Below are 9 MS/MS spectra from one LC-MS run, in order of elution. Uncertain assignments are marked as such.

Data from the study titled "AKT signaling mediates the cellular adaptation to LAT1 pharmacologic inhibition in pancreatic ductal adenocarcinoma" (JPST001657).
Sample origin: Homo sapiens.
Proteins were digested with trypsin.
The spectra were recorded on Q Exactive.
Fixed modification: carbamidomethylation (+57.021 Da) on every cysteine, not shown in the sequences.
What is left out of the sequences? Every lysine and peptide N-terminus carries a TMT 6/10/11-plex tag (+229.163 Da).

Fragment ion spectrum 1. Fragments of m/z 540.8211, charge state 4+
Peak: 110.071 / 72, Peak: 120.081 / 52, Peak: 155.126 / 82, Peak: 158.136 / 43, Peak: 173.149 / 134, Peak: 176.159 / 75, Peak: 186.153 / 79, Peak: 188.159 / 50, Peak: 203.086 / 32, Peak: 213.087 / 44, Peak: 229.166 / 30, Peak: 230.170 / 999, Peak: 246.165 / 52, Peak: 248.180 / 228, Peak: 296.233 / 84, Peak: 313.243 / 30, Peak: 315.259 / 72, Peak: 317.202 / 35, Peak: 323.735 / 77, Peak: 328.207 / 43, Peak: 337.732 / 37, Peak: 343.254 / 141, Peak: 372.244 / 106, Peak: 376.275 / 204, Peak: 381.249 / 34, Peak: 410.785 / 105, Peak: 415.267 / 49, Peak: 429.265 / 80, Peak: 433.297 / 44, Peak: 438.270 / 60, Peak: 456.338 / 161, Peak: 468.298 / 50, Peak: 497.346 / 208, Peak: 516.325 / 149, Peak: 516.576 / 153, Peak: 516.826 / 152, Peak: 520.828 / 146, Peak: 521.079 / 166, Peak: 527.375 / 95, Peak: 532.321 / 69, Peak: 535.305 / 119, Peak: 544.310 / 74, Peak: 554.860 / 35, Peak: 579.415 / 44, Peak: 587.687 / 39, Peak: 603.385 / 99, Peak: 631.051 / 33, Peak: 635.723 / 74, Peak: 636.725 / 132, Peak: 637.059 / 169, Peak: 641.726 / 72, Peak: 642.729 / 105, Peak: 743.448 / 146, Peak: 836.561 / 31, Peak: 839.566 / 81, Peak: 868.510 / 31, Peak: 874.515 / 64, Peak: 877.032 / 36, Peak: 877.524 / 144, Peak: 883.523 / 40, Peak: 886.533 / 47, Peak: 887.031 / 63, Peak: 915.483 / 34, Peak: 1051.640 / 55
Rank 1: SKS[Phospho]NPDFLKK
ID confidence: very likely, 95%
Fragment ions:
ion	m/z
imm F	120.081
whole tag	230.170
b1	317.202
b2^2	337.732
b3-H3PO4^2	372.244
y1	376.275
b4-H3PO4^2	429.265
y4^2	497.346
p-H3PO4^4	516.325
p-H3PO4^4 13C	516.576
p-H3PO4^4 13C2	516.826
b6-H3PO4^2	535.305
y5^2	554.860
y6^2	603.385

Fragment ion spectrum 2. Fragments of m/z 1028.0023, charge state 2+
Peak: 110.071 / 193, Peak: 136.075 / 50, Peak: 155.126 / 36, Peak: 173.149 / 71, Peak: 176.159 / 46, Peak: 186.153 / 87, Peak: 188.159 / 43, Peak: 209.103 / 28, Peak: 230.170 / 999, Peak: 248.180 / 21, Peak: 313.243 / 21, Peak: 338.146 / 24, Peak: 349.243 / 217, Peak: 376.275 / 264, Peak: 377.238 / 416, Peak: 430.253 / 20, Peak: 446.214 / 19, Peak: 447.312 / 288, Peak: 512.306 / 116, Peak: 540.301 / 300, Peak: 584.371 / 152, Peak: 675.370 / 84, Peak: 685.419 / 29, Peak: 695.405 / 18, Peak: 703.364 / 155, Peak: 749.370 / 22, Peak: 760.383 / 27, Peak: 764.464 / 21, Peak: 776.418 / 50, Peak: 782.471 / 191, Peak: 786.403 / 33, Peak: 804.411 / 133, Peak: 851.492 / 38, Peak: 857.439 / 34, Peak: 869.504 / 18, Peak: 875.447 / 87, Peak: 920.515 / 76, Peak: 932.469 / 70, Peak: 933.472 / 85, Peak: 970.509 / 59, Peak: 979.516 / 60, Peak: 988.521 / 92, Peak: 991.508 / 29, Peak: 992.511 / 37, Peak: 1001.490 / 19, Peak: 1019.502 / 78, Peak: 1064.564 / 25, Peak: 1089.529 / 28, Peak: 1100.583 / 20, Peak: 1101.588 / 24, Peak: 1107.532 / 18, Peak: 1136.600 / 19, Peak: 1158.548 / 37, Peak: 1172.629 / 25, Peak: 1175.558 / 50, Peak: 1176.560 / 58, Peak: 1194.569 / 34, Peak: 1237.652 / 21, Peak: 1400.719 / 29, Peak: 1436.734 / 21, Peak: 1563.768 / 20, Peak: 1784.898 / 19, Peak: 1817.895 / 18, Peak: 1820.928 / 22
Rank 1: FYYTAGSS[Phospho]SPTHAK
ID confidence: toss-up, 50%
Other candidates: FYYTAGSSS[Phospho]PTHAK (toss-up, 45%)
These differ only in where the modification sits.
Fragment ions under the best match:
ion	m/z
imm H	110.071
imm Y	136.075
HA internal	209.103
whole tag	230.170
a1	349.243
y1	376.275
b1	377.238
y2	447.312
a2	512.306
b2	540.301
y3	584.371
a3	675.370
y4	685.419
b3	703.364
y5-H2O	764.464
a4	776.418
y5	782.471
b4-H2O	786.403
b4	804.411
y6-H2O	851.492
b5-H2O	857.439
y6	869.504
b5	875.447
b6	932.469
a7	991.508
b7-H2O	1001.490
b7	1019.502
b9-H3PO4	1175.558
b9-H3PO4 13C	1176.560

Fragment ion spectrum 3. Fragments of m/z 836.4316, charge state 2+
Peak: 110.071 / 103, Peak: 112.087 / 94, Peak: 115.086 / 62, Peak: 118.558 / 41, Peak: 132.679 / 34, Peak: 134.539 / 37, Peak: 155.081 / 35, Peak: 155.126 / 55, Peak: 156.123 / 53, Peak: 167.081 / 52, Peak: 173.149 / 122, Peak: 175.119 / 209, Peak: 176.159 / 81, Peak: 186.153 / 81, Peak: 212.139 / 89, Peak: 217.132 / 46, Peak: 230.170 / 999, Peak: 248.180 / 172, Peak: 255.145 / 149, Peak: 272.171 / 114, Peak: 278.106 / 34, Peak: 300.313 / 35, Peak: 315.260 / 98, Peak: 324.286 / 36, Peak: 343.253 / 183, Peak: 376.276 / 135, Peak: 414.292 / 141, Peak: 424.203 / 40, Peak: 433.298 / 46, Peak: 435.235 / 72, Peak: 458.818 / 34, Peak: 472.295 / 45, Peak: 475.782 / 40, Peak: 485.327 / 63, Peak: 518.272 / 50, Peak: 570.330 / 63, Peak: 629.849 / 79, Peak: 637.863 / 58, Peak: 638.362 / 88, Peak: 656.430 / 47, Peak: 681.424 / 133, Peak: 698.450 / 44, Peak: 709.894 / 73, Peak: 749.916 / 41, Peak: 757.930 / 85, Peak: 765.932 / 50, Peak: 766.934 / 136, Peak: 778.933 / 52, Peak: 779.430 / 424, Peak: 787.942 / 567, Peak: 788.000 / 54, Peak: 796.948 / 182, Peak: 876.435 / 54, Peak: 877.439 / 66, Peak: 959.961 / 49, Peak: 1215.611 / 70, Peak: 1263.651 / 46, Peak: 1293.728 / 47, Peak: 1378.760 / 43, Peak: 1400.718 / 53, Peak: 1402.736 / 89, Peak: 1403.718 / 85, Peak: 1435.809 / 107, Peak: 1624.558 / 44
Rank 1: LAAGRPFNT[Phospho]YPR
ID confidence: near certain, 99%
Fragment ions:
ion	m/z
imm R-NH3	112.087
y1	175.119
whole tag	230.170
y2-NH3	255.145
y2	272.171
a1	315.260
b1	343.253
b2	414.292
y3	435.235
b3	485.327
y4-H3PO4	518.272
b9-H3PO4^2	570.330
b5-NH3	681.424
b5	698.450
y7-H3PO4	876.435

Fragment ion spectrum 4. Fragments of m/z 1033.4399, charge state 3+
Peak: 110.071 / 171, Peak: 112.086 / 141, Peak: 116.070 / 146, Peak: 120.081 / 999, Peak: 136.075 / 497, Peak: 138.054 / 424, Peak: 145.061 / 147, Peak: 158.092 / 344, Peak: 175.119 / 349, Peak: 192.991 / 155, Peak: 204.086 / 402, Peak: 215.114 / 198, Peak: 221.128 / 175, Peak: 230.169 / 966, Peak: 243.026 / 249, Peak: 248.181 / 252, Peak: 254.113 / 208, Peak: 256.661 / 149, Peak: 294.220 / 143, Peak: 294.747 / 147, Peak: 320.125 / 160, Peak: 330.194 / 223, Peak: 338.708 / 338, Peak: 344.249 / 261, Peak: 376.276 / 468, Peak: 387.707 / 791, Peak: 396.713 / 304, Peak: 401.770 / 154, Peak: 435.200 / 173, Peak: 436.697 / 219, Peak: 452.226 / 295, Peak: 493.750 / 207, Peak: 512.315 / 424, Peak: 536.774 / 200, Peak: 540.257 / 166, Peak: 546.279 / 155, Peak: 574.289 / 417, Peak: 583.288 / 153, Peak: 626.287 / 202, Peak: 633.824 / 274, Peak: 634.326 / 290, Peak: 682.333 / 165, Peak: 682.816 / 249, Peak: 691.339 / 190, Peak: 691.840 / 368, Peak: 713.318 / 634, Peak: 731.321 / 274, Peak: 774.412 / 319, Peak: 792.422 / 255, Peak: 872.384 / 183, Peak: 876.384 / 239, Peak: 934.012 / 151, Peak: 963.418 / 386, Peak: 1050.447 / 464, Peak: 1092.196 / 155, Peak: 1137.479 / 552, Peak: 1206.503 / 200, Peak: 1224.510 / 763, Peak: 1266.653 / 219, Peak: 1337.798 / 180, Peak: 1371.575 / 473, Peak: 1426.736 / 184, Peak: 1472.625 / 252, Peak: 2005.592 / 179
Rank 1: RGS[Phospho]FDATGSGFSM[Oxidation]TFSSSSYSSSGYGR
ID confidence: near certain, 99%
Fragment ions:
ion	m/z
imm R-NH3	112.086
imm F	120.081
imm Y	136.075
GS internal	145.061
y1-NH3	158.092
y1	175.119
y2-NH3	215.114
whole tag	230.169
b3-H3PO4^2	256.661
b4-H3PO4^2	330.194
b5-H3PO4^2	387.707
y4-NH3	435.200
b5^2	436.697
y4	452.226
b3-H3PO4	512.315
b10-H3PO4^2	574.289
y6	626.287
b12-H3PO4^2	691.339
y7	713.318
b12-H2O^2	731.321
b5-H3PO4	774.412
b5	872.384
y8	876.384
y9	963.418
y10	1050.447
y11	1137.479
y12-H2O	1206.503
y12	1224.510
y13	1371.575
y14	1472.625

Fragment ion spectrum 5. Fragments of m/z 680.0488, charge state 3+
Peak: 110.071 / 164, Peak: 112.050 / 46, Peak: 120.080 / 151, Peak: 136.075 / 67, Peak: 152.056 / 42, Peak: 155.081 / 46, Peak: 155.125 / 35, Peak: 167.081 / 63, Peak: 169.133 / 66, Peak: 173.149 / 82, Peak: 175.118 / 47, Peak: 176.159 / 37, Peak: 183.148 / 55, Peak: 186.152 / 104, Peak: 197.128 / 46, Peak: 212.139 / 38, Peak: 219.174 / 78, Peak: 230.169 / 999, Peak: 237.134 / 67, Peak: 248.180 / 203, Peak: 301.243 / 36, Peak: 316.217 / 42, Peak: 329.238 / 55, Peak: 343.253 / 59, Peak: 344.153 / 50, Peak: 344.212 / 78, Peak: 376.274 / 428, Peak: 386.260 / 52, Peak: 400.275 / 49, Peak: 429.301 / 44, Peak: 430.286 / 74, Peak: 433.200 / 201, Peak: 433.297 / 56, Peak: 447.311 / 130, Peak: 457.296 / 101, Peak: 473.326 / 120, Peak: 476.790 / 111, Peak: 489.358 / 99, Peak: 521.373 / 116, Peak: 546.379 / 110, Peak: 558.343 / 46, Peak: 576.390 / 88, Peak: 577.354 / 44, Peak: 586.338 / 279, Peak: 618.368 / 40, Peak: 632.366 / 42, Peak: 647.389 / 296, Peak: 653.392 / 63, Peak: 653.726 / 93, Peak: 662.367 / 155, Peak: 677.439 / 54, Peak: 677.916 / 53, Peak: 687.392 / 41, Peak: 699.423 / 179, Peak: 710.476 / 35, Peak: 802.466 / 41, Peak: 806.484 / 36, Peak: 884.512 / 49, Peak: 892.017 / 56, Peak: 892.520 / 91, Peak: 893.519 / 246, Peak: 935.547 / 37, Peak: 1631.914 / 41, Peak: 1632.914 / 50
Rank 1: NLELPRLS[Phospho]ETSIK
ID confidence: near certain, 99%
Fragment ions:
ion	m/z
whole tag	230.169
a1	316.217
b1	344.212
y1	376.274
a2	429.301
b2	457.296
b6^2	476.790
y2	489.358
a3	558.343
y3	576.390
b3	586.338
b9-H3PO4^2	632.366
p-H3PO4^3	647.389
y4	677.439
y10-H3PO4^2	677.916
b4	699.423
y5	806.484
b6-NH3	935.547

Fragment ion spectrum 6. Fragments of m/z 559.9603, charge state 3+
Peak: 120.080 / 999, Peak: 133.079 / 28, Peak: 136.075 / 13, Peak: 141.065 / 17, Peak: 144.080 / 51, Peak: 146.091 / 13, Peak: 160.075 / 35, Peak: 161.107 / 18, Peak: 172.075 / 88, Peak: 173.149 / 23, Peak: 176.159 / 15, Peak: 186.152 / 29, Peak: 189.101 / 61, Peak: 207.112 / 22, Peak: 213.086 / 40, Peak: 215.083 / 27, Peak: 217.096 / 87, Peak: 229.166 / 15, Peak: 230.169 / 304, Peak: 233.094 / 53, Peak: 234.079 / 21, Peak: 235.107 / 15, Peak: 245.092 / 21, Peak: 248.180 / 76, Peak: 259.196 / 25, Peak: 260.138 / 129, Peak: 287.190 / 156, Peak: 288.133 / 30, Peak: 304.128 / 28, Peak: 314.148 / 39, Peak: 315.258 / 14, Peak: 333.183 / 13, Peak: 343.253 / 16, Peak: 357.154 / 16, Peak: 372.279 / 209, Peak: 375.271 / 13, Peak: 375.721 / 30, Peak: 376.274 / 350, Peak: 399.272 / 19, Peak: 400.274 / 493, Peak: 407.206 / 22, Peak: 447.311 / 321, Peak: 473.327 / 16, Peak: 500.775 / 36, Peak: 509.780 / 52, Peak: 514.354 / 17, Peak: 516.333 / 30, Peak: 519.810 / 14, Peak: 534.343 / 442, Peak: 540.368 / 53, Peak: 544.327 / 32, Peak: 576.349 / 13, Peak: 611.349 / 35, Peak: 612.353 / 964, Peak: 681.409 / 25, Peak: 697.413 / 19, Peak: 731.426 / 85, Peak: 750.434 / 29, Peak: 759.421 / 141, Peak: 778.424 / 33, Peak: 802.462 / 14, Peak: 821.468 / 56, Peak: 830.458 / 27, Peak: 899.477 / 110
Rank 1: GLPDFAS[Phospho]FSAK
ID confidence: near certain, 99%
Fragment ions:
ion	m/z
imm F	120.080
FS-CO internal	207.112
PD internal	213.086
FS-H2O internal	217.096
whole tag	230.169
FS internal	235.107
a1	259.196
b1	287.190
a2	372.279
y5-H3PO4^2	375.721
y1	376.274
b2	400.274
y2	447.311
y3-H2O	516.333
y3	534.343
b4	612.353
y4	681.409
a5	731.426
y5-H3PO4	750.434
b5	759.421
a6	802.462
y6-H3PO4	821.468
b6	830.458
b7-H3PO4	899.477

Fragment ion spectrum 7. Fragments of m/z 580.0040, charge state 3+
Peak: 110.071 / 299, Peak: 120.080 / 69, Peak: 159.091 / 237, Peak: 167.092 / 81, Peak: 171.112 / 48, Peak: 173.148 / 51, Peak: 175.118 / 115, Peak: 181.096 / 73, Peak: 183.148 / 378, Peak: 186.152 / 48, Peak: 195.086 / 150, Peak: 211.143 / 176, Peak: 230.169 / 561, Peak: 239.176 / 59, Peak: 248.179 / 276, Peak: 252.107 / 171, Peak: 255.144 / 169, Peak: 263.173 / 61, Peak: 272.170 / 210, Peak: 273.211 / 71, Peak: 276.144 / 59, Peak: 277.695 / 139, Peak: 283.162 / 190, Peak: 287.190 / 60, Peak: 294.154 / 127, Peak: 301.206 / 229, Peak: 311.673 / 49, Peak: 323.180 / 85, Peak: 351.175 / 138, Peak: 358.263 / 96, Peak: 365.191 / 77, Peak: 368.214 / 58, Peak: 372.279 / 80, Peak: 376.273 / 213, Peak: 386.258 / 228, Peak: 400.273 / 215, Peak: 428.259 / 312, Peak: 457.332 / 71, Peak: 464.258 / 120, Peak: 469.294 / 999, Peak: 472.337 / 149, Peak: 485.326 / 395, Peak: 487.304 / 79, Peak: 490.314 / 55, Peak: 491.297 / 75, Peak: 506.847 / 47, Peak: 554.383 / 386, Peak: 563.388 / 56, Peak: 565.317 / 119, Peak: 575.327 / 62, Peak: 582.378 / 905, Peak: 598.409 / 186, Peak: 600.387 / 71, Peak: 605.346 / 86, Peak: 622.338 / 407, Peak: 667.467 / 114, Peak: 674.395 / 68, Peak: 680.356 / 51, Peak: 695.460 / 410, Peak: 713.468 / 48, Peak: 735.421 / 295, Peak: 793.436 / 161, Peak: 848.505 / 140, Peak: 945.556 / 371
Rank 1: AVS[Phospho]ILPLLGHGVPR
ID confidence: near certain, 99%
Fragment ions:
ion	m/z
imm H	110.071
GH-CO internal	167.092
LG internal	171.112
y1	175.118
LP-CO internal	183.148
GH internal	195.086
LP internal	211.143
whole tag	230.169
GHG internal	252.107
y2-NH3	255.144
y2	272.170
a1	273.211
y5^2	283.162
HGV internal	294.154
b1	301.206
y6^2	311.673
GHGV internal	351.175
LGHG internal	365.191
y7^2	368.214
a2	372.279
b2	400.273
y4	428.259
b3-H3PO4	469.294
y5	565.317
PLLGHG internal	575.327
b4-H3PO4	582.378
y6	622.338
b4	680.356
b5-H3PO4	695.460
y7	735.421
b5	793.436
y8	848.505
y9	945.556

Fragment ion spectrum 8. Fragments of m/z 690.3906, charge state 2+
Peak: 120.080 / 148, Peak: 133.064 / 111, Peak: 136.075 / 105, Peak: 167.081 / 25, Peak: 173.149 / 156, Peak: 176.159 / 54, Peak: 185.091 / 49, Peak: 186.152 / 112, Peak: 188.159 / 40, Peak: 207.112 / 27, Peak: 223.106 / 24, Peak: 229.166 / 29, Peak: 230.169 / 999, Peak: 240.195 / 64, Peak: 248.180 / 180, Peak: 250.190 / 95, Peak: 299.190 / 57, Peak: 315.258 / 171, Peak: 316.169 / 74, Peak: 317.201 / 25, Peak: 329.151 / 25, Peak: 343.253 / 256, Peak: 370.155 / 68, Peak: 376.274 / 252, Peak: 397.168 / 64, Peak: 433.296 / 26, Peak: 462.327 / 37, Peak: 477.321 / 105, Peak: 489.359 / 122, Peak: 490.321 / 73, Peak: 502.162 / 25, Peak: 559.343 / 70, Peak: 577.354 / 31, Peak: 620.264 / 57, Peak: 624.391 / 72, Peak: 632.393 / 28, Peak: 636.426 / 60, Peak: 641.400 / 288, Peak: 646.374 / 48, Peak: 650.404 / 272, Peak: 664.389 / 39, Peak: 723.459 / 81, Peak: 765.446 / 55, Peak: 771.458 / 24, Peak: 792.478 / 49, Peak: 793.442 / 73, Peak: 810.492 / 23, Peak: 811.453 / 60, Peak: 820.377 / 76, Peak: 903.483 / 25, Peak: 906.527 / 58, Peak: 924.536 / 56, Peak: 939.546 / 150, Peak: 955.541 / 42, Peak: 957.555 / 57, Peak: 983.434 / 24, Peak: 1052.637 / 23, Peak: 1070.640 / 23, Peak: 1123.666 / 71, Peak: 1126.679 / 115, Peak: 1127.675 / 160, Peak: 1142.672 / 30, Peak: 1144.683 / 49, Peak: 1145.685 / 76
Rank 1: LFS[Phospho]SFLK
ID confidence: very likely, 85%
Other candidates: LFSS[Phospho]FLK (long shot, 15%)
These differ only in where the modification sits.
Fragment ions under the best match:
ion	m/z
imm F	120.080
whole tag	230.169
a1	315.258
b1	343.253
y1	376.274
a2	462.327
y2	489.359
b2	490.321
b3-H3PO4	559.343
y3	636.426
p-H3PO4^2	641.400
b4-H3PO4	646.374
y4	723.459
y5-H3PO4	792.478
b5-H3PO4	793.442
b6-H3PO4	906.527
y6-H3PO4	939.546

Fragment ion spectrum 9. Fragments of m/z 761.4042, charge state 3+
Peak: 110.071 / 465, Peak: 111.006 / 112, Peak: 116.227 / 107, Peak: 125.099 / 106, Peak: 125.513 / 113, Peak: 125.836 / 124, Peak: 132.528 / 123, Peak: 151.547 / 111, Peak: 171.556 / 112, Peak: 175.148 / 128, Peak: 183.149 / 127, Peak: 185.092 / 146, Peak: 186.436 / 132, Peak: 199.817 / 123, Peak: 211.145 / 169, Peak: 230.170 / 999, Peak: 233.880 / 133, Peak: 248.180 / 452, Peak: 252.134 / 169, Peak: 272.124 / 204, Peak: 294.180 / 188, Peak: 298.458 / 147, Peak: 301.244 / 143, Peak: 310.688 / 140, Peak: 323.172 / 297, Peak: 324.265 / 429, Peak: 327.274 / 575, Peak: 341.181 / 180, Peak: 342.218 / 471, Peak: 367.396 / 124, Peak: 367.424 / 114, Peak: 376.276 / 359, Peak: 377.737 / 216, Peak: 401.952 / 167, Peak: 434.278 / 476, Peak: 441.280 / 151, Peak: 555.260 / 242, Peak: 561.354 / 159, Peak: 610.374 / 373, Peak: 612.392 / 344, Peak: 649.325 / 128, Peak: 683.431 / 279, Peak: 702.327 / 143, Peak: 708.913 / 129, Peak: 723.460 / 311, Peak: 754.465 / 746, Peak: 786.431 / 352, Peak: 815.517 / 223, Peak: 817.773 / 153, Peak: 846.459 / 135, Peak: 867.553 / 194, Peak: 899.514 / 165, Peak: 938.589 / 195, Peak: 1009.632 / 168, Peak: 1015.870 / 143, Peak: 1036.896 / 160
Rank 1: TPALAALAALGAPGPAPTAASS[Phospho]P
ID confidence: likely, 70%
Other candidates: TPALAALAALGAPGPAPTAAS[Phospho]SP (long shot, 15%); TPALAALAALGAPGPAPT[Phospho]AASSP (long shot, 5%)
These differ only in where the modification sits.
Fragment ions under the best match:
ion	m/z
y2-H3PO4	185.092
whole tag	230.170
y3-H3PO4	272.124
b4	612.392
b5	683.431
b6	754.465
b7	867.553
b8	938.589
b9	1009.632